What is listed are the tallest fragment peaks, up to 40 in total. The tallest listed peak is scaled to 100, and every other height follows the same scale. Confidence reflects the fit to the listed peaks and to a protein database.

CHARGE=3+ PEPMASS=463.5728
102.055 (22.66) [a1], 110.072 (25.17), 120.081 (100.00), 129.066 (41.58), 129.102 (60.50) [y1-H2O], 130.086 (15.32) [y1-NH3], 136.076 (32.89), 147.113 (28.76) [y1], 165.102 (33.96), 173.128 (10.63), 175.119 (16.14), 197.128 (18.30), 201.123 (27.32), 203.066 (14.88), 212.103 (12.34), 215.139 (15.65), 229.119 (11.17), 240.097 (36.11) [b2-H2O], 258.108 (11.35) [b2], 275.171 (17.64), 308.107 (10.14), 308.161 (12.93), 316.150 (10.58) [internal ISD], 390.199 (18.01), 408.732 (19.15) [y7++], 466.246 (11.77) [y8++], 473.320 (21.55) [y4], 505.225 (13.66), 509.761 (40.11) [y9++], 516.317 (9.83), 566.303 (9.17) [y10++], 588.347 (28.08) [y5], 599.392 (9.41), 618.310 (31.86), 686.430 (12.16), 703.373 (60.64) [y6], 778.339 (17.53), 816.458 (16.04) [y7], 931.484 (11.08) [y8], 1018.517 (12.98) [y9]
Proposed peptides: {"EQISDIDDAVRK": 0.99}
Mods: none; Explained intensity: 45%; From protein: Activated RNA polymerase II transcriptional coactivator p15 (SUB1, P53999); Location: 115-126; Taxon: Homo sapiens; Stretches of unproven order: E1-Q2, A9-R11

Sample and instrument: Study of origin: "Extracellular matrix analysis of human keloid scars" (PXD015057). This one is from Homo sapiens. Conditions of this sample: material: dermis (de-epithelialized skin); extract: 0.5 M sodium chloride (loosely bound ECM fraction). Proteins were proteolysed with trypsin. Note that the instrument was Q Exactive.